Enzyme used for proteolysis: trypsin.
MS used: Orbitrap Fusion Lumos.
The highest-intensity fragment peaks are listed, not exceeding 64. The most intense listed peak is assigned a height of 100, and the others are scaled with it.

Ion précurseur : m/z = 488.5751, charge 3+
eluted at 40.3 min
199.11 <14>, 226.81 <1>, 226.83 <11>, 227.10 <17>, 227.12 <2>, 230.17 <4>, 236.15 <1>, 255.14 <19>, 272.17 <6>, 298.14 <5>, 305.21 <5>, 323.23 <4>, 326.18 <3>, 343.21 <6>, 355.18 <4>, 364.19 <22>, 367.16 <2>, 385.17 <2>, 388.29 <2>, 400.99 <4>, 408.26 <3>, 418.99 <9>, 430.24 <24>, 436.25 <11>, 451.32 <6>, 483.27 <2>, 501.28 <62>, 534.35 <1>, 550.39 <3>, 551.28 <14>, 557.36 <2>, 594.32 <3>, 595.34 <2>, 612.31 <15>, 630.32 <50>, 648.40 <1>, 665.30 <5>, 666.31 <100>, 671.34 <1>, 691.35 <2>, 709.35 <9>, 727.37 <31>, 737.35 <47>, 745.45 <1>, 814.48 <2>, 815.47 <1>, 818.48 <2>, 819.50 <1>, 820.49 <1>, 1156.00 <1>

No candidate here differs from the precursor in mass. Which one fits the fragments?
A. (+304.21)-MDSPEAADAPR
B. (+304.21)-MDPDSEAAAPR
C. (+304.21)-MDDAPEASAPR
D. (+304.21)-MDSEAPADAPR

Choice C, (+304.21)-MDDAPEASAPR. Looking at matched b and y ions, we get 4 for A, 4 for B, 11 for C and 4 for D.

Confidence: confident
Interpreted peaks:
- 199.11: int. PE-CO
- 227.10: int. PE
- 255.14: y2-NH3
- 272.17: y2
- 298.14: int. APE
- 305.21: tag ion
- 326.18: y3-NH3
- 343.21: y3
- 355.18: y7-H2O²⁺
- 364.19: y7²⁺
- 385.17: int. PEAS
- 408.26: a1
- 430.24: y4
- 436.25: b1
- 483.27: y5-H2O
- 501.28: y5
- 551.28: b2
- 612.31: y6-H2O
- 630.32: y6
- 666.31: b3
- 709.35: a4
- 727.37: y7
- 737.35: b4